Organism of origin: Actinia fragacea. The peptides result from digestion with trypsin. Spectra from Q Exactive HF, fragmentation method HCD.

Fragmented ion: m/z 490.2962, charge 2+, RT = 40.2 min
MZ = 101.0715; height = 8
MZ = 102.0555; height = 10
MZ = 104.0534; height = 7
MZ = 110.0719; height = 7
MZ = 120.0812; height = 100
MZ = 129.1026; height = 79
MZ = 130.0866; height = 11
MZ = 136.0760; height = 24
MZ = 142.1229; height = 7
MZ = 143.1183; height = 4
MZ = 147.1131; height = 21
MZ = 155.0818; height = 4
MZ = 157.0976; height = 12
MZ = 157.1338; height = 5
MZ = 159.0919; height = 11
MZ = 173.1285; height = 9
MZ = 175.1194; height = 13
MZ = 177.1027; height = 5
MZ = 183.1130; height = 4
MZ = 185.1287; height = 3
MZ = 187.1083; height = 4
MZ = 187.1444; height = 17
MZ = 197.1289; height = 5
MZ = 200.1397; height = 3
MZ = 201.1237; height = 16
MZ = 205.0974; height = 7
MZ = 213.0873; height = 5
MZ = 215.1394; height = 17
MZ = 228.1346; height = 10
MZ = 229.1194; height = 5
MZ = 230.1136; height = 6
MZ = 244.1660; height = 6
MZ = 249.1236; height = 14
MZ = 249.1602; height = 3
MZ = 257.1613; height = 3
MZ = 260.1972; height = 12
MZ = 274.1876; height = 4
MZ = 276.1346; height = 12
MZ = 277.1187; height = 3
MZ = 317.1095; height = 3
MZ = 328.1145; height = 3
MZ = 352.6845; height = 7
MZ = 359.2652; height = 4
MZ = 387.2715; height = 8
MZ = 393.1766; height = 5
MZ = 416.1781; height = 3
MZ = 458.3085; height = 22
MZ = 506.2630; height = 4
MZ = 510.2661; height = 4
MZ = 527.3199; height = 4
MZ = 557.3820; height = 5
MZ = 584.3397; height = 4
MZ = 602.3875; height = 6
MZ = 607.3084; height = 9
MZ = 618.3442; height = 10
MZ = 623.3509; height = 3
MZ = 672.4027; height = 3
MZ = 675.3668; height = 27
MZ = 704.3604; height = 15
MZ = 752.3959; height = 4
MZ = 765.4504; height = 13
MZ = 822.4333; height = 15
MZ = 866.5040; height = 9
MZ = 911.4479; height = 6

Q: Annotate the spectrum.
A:
m/z 147.1131: y1 +K
m/z 260.1972: y2 +L
m/z 602.3875: y5 +TQI
m/z 765.4504: y6 +Y
m/z 866.5040: y7 +T
m/z 215.1394: b2 +IT
m/z 607.3084: b5 +YTQ
m/z 129.1026: y1-H2O
m/z 130.0866: y1-NH3
m/z 197.1289: b2-H2O
m/z 187.1444: a2
m/z 393.1766: YTQ internal
m/z 506.2630: YTQI internal
m/z 101.0715: Imm-Q
m/z 136.0760: Imm-Y

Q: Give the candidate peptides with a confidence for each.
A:
- ITYTQILK, confident

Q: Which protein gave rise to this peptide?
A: Myosin regulatory light polypeptide 9-like (LOC116302469, A0A6P8ILE7, Actinia tenebrosa), residues 157 to 164.